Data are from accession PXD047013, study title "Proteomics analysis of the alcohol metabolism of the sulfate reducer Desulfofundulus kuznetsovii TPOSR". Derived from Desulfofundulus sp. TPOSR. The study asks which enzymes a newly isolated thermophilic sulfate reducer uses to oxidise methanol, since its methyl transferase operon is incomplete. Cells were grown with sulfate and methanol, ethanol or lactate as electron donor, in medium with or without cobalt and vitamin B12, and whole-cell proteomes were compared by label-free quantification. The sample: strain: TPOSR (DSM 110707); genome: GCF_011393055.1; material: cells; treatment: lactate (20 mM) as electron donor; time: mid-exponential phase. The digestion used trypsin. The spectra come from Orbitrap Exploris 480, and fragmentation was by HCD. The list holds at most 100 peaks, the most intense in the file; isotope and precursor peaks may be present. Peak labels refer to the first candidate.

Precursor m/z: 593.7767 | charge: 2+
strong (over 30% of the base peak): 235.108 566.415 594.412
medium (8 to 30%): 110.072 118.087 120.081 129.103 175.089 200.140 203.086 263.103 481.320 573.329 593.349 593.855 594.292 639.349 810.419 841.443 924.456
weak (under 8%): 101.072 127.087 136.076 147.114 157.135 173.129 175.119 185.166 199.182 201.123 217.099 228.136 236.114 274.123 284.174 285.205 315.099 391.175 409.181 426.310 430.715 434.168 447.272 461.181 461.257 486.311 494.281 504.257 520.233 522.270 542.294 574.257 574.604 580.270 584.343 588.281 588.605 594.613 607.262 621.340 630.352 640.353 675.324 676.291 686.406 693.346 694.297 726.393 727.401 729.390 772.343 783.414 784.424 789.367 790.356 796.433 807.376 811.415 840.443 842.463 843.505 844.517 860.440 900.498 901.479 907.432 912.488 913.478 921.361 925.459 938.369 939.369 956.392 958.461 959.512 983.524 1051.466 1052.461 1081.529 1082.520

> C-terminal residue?
It is valine (V).

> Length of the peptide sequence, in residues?
11 residues in total.

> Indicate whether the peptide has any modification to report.
Negative.

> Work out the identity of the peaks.
118.087 [y1] | 542.294 [y5] | 639.349 [y6] | 810.419 [y8] | 924.456 [y9] | 263.103 [b2] | 434.168 [b4] | 956.392 [b9] | 621.340 [y6-18] | 907.432 [y9-17] | 938.369 [b9-18] | 1051.466 [b10-18] | 235.108 [a2] | 409.181 [internal-PHSS] | 522.270 [internal-PHSSI] | 110.072 [imm(H)] | 120.081 [imm(F)] | 236.114 [a2+i] | 640.353 [y6+i] | 925.459 [y9+i] | 939.369 [b9-18+i] | 1052.461 [b10-18+i]

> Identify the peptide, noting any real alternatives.
  DFNGNPHSSIV (confidence 90%)

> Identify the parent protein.
Glyceraldehyde-3-phosphate dehydrogenase (SAMN02745219_00963, A0A1M6DLS5, Desulfofundulus thermosubterraneus), residues 284 to 294.

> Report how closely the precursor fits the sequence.
Against the calculated m/z of 593.7780, the error is -2.2 ppm.

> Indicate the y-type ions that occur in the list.
y1, y5, y6, y8 and y9.

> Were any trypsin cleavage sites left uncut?
Missed sites: 0.